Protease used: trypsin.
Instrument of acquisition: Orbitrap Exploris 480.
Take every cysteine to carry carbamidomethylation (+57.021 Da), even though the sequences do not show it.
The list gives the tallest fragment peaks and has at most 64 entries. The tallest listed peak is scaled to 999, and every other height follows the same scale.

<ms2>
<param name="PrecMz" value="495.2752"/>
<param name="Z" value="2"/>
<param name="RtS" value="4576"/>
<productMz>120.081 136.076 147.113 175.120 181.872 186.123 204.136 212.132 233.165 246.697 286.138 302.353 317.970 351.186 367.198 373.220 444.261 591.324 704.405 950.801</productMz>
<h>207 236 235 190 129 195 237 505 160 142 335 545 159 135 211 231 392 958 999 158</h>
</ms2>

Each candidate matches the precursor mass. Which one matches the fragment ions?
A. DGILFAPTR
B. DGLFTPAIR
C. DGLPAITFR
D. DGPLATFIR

Answer: A (DGILFAPTR).

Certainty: 99%
Matched peaks:
m/z 175.120: y1+
m/z 373.220: y3+
m/z 444.261: y4+
m/z 591.324: y5+
m/z 704.405: y6+
m/z 286.138: b3+
m/z 120.081: immonium F